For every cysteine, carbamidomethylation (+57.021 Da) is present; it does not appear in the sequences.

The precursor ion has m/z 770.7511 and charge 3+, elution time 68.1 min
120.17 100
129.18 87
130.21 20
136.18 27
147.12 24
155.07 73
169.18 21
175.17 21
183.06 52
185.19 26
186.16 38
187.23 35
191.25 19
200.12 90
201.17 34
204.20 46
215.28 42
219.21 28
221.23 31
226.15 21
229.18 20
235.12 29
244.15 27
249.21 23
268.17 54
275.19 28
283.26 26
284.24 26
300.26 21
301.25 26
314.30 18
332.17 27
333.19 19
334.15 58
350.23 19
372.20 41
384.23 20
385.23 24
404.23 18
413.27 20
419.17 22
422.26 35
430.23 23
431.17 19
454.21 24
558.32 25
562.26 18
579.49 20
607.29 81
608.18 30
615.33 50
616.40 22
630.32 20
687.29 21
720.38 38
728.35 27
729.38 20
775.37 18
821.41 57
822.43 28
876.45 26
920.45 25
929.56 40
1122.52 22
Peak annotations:
m/z 120.17: imm. F
m/z 200.12: b2
m/z 129.18: y1-H2O
m/z 607.29: y6
m/z 821.41: y8
m/z 183.06: b2-NH3
m/z 204.20: y2
m/z 720.38: y7
m/z 186.16: y2-H2O
m/z 422.26: y4
m/z 608.18: y6 iso1
m/z 822.43: y8 iso1
m/z 275.19: y3
m/z 301.25: b3
m/z 920.45: y9
m/z 147.12: y1
m/z 430.23: b4-H2O
m/z 1122.52: y11
m/z 404.23: y4-H2O
m/z 775.37: y15 2+
m/z 562.26: y11 2+
Possible identities:
#1 AQTFTLVAKDLSDVTLGQFAGK - 99%
Mods: none
Calculated mass: 2309.2267 Da
Mass error: +2.1 ppm
Matched intensity: 42%
Bonds covered: 12 of 21
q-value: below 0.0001
Protein: Thiol peroxidase (tpx, P0A864)
Precursor neutral mass: 2309.231 Da
Order not fixed by the main ion series: A1-Q2, F4-V7, A8-L11, S12-D13, G17-Q18

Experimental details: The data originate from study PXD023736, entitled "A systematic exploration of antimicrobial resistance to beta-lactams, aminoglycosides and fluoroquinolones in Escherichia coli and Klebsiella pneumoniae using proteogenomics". Species of origin: Escherichia coli. The sample: material: cell pellet; medium: Mueller-Hinton II broth; time: overnight culture. Digestion: trypsin. Run on Orbitrap Fusion Lumos, fragmented with HCD. The fragment scans are low resolution (about ±0.5 m/z).